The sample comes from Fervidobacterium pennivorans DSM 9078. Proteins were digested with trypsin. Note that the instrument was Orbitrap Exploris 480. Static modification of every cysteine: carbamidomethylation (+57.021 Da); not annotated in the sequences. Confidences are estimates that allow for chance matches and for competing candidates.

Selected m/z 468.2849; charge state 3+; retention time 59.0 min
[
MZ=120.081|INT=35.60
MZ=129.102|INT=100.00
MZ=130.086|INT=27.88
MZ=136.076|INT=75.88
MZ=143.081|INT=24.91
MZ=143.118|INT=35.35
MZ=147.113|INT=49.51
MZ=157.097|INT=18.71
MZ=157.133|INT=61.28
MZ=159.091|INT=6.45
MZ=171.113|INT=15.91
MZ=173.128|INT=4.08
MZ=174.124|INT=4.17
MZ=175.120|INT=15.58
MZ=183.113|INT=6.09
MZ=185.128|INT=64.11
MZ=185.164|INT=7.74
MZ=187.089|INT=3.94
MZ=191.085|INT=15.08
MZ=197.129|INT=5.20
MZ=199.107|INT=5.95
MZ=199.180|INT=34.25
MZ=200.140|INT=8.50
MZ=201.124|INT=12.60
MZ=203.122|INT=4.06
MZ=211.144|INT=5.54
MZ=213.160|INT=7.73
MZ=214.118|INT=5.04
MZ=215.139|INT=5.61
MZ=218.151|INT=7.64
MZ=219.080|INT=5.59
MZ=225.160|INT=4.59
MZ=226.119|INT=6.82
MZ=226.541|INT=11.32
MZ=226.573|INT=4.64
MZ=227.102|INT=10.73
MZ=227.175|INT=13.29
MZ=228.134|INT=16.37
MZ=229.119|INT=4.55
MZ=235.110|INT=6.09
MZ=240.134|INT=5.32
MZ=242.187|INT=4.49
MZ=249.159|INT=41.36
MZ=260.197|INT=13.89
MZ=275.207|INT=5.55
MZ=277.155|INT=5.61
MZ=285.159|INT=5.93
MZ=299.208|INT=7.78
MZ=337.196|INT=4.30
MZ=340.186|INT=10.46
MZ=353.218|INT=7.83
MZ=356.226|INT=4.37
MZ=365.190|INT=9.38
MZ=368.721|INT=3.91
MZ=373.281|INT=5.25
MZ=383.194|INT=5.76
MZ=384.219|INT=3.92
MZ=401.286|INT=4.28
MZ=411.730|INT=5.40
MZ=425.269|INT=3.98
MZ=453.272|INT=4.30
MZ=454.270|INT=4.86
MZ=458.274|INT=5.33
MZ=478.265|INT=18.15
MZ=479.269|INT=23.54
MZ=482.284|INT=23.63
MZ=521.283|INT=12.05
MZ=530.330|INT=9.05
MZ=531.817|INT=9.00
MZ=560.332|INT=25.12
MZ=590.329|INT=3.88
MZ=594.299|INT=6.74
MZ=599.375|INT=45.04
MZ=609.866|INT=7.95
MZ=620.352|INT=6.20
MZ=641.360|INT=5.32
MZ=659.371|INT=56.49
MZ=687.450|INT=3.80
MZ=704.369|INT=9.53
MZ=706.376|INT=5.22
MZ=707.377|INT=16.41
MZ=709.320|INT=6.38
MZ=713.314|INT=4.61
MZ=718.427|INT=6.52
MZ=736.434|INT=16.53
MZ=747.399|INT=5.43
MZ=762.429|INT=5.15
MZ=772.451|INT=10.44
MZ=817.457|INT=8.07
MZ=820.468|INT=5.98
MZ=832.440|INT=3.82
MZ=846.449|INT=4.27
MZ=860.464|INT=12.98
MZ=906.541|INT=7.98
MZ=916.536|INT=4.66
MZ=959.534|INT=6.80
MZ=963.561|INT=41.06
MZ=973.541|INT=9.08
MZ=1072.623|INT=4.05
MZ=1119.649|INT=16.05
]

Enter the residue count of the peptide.
It has 14 residues.

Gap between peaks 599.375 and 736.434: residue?
The gap amounts to 137.059; the matching residue is histidine (H) at residue mass 137.059.

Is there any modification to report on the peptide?
No, nothing to report.

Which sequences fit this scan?
  IAVGVGGLHPEIIK [very strong]

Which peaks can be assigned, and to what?
129.10: y1-18 | 130.09: y1-17 | 147.11: y1 | 157.13: a2 | 185.13: b2 | 214.12: internal GVG | 228.13: internal AVG | 242.19: y2-18 | 260.20: y2 | 340.19: internal PEI | 365.19: internal GGLH | 368.72: y6^2+ | 373.28: y3 | 453.27: internal PEII | 482.28: y9^2+ | 531.82: y10^2+ | 560.33: y11^2+ | 599.38: y5 | 609.87: y12^2+ | 718.43: y6-18 | 736.43: y6 | 906.54: y8 | 963.56: y9 | 1119.65: y11

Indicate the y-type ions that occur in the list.
y1, y2, y3, y5, y6, y8, y9, y10, y11 and y12.

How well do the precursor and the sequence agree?
The computed m/z is 468.2854; the error is therefore -1.1 ppm.

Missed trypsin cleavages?
None present.